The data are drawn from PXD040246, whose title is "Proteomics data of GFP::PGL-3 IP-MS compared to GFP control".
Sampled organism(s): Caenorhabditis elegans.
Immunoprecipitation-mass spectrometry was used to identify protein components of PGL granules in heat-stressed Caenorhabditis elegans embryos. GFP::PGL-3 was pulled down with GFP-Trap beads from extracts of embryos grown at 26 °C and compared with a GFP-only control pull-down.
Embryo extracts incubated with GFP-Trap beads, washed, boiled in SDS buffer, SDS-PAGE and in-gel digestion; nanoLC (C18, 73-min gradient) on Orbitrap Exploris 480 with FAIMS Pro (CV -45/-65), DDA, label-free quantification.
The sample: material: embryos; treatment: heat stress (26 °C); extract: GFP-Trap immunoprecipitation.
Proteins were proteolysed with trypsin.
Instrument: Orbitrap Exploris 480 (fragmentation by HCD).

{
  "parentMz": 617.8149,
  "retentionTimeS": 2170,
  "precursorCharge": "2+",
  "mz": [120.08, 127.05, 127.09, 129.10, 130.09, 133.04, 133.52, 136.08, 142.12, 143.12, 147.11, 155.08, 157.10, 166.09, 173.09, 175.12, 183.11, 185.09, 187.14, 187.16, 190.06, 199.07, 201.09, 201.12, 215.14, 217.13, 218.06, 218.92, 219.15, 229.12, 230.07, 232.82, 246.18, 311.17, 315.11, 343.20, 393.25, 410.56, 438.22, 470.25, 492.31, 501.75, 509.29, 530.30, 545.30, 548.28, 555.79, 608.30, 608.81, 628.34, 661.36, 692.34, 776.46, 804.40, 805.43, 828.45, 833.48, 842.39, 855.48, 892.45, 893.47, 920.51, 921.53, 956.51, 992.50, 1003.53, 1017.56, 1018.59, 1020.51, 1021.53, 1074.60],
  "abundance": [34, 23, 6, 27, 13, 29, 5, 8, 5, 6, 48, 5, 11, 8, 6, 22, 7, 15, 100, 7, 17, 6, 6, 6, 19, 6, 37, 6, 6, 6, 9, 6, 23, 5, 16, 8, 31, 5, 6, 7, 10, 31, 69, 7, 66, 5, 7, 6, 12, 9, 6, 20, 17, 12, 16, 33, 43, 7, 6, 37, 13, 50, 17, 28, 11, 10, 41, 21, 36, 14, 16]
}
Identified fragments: 147.11 y1, 246.18 y2, 393.25 y3, 492.31 y4, 776.46 y7, 833.48 y8, 920.51 y9, 1017.56 y10, 509.29 y10++, 1074.60 y11, 218.06 b2, 315.11 b3, 842.39 b9, 129.10 y1-H2O, 130.09 y1-NH3, 133.04 a1, 190.06 a2, 608.81 parent-H2O++, 120.08 immonium F
Best candidate: C(+57.02)GPSGGNLVFVK, 99%
Chemical formula: C54H87N15O16S; Precursor mass error: -1.9 ppm; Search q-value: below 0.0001; Protein: PAN domain protein (noah-2, Q9XUE5); Location: 211-222; Protein's organism: Caenorhabditis elegans; Precursor neutral mass: 1233.615 Da